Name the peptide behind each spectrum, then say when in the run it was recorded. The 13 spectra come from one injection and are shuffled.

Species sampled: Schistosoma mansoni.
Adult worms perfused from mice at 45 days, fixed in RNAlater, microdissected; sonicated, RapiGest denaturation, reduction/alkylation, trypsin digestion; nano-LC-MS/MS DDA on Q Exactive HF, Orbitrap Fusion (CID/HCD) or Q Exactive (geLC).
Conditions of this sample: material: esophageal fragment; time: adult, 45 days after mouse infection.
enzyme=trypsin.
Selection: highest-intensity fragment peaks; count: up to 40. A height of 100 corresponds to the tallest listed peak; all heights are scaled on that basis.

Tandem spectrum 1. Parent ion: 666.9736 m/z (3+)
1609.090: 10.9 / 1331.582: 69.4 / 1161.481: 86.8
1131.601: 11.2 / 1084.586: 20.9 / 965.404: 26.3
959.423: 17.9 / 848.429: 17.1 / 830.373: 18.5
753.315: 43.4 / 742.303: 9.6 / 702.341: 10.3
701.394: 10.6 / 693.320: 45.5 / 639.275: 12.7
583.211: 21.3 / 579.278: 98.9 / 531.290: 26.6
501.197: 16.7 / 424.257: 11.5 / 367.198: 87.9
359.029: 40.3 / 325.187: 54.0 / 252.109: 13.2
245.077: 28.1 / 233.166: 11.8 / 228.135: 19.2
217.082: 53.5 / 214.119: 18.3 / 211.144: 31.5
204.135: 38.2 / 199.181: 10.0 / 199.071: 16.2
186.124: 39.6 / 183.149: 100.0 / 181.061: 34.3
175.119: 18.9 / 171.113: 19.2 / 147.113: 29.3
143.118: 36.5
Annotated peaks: 143.118 internal GL-28, 147.113 y1, 171.113 internal GL, 183.149 internal PI-28, 186.124 y2-18, 204.135 y2, 211.144 internal PI, 214.119 internal NV, 217.082 a2, 228.135 internal IN, 245.077 b2, 252.109 internal HN, 325.187 internal PIN, 367.198 y3, 424.257 internal PINV, 579.278 y5, 693.320 y6, 830.373 y7, 959.423 y8, 1161.481 y10, 1331.582 y12
Best match: DEPINVGLSDEHNPDYGK, 99%
RT (min): 41.4

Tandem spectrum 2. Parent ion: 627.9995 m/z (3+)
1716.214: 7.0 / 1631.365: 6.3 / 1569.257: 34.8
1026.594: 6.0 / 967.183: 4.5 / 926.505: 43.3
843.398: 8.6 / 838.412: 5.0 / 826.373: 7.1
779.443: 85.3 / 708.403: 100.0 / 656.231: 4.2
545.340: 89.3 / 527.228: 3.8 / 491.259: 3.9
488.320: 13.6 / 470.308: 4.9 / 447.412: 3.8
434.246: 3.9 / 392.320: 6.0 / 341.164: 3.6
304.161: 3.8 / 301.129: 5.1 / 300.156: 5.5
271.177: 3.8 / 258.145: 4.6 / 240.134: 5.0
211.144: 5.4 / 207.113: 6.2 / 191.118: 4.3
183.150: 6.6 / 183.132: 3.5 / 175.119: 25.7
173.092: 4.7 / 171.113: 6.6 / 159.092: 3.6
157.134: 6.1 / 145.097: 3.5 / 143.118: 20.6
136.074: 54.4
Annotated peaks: 136.074 immonium Y, 143.118 internal LG-28, 145.097 a2, 159.092 immonium W, 171.113 internal LG, 173.092 b2, 175.119 y1, 240.134 internal GSL-18, 258.145 internal GSL, 271.177 y2-17, 300.156 internal LGE, 301.129 internal NW, 470.308 y4-18, 488.320 y4, 527.228 b5-17, 545.340 y5, 708.403 y6, 779.443 y7, 826.373 b8-17, 843.398 b8, 926.505 y8
Best match: TANWALGELFAYGSLLR, 99%
RT (min): 86.3

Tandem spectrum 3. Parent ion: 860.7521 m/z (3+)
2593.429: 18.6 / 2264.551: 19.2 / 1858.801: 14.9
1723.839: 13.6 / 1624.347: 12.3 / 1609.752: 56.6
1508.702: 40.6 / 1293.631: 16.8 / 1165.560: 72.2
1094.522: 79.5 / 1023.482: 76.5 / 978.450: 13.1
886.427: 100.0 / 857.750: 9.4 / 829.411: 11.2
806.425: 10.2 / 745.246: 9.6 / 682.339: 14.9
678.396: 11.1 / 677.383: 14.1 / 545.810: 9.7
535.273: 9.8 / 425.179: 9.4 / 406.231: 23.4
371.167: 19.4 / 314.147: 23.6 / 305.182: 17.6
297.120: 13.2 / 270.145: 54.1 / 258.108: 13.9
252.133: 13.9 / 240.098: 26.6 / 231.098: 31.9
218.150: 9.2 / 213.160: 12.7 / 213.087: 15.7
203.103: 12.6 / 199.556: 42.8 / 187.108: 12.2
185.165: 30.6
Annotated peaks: 187.108 b2, 203.103 internal TE-28, 213.087 internal TE-18, 218.150 y2, 231.098 internal TE, 240.098 internal EQ-18, 258.108 internal EQ, 270.145 b3-18, 305.182 y3, 314.147 internal QGQ, 406.231 y4, 535.273 y5, 682.339 y6, 829.411 y7, 886.427 y8, 1023.482 y9, 1094.522 y10, 1165.560 y11, 1293.631 y12, 1508.702 y14, 1609.752 y15
Best match: VSTEQGQQLTSQQAAHGFFETSAK, 99%
RT (min): 42.5

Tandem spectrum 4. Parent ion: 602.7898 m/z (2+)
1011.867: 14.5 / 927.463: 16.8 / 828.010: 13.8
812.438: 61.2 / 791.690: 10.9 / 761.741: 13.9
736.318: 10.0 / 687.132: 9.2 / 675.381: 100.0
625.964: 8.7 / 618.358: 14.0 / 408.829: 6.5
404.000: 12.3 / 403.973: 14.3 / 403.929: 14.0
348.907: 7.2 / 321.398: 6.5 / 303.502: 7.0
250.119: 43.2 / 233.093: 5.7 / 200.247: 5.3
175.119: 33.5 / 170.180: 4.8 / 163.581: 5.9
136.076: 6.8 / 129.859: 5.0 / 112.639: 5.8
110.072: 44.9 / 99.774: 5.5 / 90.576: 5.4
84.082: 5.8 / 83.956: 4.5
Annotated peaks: 84.082 immonium K-17, 110.072 immonium H, 136.076 immonium Y, 175.119 y1, 250.119 a2, 618.358 y5, 675.381 y6, 812.438 y7, 927.463 y8
Best match: NYDHGSEVKR, 99%
RT (min): 14.2

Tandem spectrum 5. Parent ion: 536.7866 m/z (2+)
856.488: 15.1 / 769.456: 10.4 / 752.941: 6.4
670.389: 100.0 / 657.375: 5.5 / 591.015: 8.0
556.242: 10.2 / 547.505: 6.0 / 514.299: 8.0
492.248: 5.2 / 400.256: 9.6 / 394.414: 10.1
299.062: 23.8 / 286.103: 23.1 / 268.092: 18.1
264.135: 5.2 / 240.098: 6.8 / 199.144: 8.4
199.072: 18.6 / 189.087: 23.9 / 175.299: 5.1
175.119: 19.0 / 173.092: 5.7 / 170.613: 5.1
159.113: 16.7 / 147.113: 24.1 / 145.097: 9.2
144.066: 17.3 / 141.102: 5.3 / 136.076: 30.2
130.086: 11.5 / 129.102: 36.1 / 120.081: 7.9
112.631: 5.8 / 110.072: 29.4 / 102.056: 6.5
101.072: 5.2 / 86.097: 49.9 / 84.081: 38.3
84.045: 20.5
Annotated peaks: 84.081 immonium K-17, 129.102 y1-18, 130.086 y1-17, 147.113 y1, 189.087 a2, 199.072 b2-18, 286.103 b3-18, 400.256 y4, 514.299 y5, 670.389 y7, 769.456 y8, 856.488 y9
Best match: DTSVGVNGPVK, 99%
RT (min): 28.8

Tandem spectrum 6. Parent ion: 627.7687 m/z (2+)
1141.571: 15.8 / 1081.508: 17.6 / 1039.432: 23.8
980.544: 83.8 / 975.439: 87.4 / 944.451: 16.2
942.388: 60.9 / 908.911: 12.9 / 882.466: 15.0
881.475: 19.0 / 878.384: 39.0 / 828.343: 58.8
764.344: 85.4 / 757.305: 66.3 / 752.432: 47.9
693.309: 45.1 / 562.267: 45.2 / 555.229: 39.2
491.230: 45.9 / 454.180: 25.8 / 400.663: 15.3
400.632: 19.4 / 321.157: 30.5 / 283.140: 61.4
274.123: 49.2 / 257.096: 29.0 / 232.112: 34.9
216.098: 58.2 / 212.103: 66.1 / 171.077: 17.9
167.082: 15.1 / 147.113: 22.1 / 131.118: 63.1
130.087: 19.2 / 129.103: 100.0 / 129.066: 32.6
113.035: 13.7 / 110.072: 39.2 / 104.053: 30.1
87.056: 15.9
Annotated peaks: 87.056 immonium N, 104.053 immonium M, 129.103 y1-18, 130.087 y1-17, 147.113 y1, 216.098 b2, 274.123 internal AMA, 283.140 internal PNA, 454.180 y3, 491.230 y4-64, 555.229 y4, 562.267 y5-64, 693.309 y6-64, 757.305 y6, 764.344 y7-64, 828.343 y7, 878.384 y8-64, 942.388 y8, 975.439 y9-64, 1039.432 y9
Best match: TNPNAMATC(cam)M(ox)K, 99%
RT (min): 20.0

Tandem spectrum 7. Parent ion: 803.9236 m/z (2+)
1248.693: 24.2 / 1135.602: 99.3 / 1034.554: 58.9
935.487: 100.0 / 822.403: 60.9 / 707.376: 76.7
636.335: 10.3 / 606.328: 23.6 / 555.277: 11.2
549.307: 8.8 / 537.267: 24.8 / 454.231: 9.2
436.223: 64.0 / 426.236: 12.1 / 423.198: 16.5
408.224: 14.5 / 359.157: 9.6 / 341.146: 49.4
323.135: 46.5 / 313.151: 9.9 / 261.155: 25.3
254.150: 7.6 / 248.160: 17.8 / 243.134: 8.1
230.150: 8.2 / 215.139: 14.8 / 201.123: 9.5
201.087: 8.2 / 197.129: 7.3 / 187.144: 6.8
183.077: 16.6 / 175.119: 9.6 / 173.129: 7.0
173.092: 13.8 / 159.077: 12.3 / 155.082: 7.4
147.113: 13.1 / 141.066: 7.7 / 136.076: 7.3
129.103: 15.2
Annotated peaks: 129.103 y1-18, 141.066 internal GT-18, 147.113 y1, 159.077 internal GT, 173.092 a2, 173.129 internal TV-28, 183.077 b2-18, 187.144 internal TL-28, 197.129 internal TL-18, 201.087 b2, 201.123 internal TV, 215.139 internal TL, 230.150 y2-18, 248.160 y2, 341.146 b4-18, 359.157 b4, 436.223 y4, 454.231 b5-18, 549.307 y5, 555.277 b6-18, 606.328 y6, 707.376 y7, 822.403 y8, 935.487 y9, 1034.554 y10, 1135.602 y11, 1248.693 y12
Best match: EAGTLTVLDTGIGMTK, 99%
RT (min): 58.7

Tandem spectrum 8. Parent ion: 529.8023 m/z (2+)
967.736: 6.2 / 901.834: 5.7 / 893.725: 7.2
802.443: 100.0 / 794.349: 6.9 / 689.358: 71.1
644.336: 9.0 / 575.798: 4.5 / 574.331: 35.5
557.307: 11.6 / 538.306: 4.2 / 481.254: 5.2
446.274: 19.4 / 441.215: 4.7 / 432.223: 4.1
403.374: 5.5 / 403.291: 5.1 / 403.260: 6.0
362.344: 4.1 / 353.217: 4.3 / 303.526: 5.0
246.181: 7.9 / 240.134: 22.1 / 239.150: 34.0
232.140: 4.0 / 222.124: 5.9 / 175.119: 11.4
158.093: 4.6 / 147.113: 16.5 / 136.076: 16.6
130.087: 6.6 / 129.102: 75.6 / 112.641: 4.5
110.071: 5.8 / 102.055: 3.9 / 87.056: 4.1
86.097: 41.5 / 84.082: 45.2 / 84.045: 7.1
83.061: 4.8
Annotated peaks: 84.045 immonium Q-17, 84.082 immonium K-17, 86.097 immonium L/I, 158.093 y1-17, 175.119 y1, 232.140 y2, 239.150 b2-18, 240.134 b2-17, 353.217 b3-17, 446.274 y4, 557.307 y5-17, 574.331 y5, 689.358 y6, 802.443 y7
Best match: QKIDQTIGR, 99%
RT (min): 21.6

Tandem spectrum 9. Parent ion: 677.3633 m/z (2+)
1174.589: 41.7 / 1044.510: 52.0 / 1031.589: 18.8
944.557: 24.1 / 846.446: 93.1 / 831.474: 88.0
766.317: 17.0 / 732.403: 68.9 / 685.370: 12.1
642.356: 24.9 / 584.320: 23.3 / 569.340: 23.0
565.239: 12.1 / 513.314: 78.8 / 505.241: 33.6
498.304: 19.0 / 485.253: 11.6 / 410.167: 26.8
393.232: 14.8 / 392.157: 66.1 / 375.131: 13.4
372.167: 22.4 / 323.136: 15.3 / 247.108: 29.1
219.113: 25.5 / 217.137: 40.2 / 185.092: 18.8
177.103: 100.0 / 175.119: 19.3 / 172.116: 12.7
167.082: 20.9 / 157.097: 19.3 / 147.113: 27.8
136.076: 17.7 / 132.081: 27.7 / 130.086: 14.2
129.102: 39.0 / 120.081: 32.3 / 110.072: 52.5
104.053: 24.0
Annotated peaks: 110.072 immonium H, 129.102 y1-18, 130.086 y1-17, 136.076 immonium Y, 147.113 y1, 323.136 b3, 372.167 internal YAH, 392.157 b4-18, 410.167 b4, 485.253 internal YAHL, 498.304 y4, 505.241 b5-18, 569.340 y5, 732.403 y6, 831.474 y7, 944.557 y8, 1031.589 y9
Best match: (pyro)-QNPSIVYAHLTK, 98%
RT (min): 48.8

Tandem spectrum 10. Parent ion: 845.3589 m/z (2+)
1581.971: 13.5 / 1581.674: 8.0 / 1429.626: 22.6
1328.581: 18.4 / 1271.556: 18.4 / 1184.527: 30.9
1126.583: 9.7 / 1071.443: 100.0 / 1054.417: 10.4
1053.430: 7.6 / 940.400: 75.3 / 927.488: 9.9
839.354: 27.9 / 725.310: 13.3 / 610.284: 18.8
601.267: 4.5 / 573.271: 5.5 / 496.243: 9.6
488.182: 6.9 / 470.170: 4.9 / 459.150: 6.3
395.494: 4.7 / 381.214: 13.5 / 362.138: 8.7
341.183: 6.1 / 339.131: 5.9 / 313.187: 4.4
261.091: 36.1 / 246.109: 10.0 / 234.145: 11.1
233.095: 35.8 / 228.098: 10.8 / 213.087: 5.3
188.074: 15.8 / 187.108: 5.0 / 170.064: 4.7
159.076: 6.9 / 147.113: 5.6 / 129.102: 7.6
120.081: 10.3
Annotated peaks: 120.081 immonium F, 129.102 y1-18, 147.113 y1, 159.076 internal TG, 228.098 internal TGS-18, 233.095 a2, 234.145 y2, 246.109 internal TGS, 261.091 b2, 362.138 b3, 381.214 y3, 459.150 internal NDND, 488.182 b5-18, 496.243 y4, 601.267 b6-18, 610.284 y5, 725.310 y6, 839.354 y7, 940.400 y8, 1053.430 y9-18, 1054.417 y9-17, 1071.443 y9, 1184.527 y10, 1271.556 y11, 1328.581 y12, 1429.626 y13
Best match: METGSIMTNDNDFSK, 99%
RT (min): 42.8

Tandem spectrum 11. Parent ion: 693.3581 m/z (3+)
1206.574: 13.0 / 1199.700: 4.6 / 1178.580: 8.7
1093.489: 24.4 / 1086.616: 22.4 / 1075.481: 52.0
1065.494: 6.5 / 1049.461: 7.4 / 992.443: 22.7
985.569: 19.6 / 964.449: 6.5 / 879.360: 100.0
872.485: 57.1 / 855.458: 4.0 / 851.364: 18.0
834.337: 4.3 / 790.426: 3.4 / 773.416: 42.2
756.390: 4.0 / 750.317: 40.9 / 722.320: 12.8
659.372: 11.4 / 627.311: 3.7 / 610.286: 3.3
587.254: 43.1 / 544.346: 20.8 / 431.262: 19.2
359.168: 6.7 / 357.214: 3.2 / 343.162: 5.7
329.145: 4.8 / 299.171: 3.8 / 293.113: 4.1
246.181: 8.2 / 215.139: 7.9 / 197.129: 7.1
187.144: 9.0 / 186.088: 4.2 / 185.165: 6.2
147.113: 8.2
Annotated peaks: 147.113 y1, 186.088 internal GQ, 187.144 internal LT-28, 197.129 internal LT-18, 215.139 internal LT, 246.181 y2, 293.113 internal YE, 299.171 internal LGQ, 329.145 internal VND, 343.162 internal NDL, 357.214 y3-17, 359.168 b3, 431.262 y4, 544.346 y5, 587.254 b6, 659.372 y6, 722.320 a7, 750.317 b7, 756.390 y7-17, 773.416 y7, 851.364 a8, 855.458 y8-17, 872.485 y8, 879.360 b8, 964.449 a9, 985.569 y9, 992.443 b9, 1065.494 a10, 1075.481 b10-18, 1086.616 y10, 1093.489 b10, 1178.580 a11, 1199.700 y11, 1206.574 b11
Best match: RSDGGNYELTLVNDLGQVK, 99%
RT (min): 57.2

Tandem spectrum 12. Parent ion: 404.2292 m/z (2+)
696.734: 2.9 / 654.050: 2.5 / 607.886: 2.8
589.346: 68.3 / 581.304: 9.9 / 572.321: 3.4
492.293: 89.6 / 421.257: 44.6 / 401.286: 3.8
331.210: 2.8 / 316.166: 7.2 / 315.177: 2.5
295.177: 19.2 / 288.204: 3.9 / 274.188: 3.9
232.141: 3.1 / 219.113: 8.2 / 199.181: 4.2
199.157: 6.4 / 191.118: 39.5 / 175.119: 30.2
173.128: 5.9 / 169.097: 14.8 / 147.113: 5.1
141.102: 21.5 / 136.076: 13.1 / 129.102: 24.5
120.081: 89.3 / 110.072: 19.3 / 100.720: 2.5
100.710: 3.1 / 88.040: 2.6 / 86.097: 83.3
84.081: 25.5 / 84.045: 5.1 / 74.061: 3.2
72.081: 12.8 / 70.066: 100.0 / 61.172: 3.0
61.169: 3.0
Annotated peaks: 70.066 immonium P, 72.081 immonium V, 120.081 immonium F, 141.102 internal AP-28, 169.097 internal AP, 175.119 y1, 191.118 a2, 219.113 b2, 274.188 y2, 295.177 y5^2, 316.166 b3, 421.257 y3, 492.293 y4, 572.321 y5-17, 589.346 y5
Best match: FAPAFVR, 99%
RT (min): 40.4

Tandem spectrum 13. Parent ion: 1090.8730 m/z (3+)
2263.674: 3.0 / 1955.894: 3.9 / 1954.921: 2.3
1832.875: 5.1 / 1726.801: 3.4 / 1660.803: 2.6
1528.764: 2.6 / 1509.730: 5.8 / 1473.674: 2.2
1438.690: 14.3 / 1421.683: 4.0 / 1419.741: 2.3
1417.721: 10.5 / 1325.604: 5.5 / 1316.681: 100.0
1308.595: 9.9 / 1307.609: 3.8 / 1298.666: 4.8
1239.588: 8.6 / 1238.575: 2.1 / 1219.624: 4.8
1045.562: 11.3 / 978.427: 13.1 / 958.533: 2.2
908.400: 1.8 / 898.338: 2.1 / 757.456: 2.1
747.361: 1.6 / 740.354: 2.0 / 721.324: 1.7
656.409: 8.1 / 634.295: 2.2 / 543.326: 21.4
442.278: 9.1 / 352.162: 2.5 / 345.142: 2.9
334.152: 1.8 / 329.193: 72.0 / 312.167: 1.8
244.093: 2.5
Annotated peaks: 244.093 internal DQ, 312.167 y3-17, 329.193 y3, 334.152 b3-18, 345.142 internal TDQ, 352.162 b3, 442.278 y4, 543.326 y5, 634.295 b6, 656.409 y6, 721.324 b7, 757.456 y7, 958.533 y9, 978.427 b10, 1045.562 y10, 1219.624 y12, 1238.575 b12, 1298.666 y13-18, 1307.609 b13-18, 1308.595 b13-17, 1316.681 y13, 1325.604 b13, 1417.721 y14, 1421.683 b14-17, 1438.690 b14, 1509.730 b15, 1528.764 y30^2, 1660.803 y16, 1832.875 y18, 1954.921 b19
Best match: DVHPGQSGEALFSIATDQTPSSSSNTITLPGR, 99%
RT (min): 62.9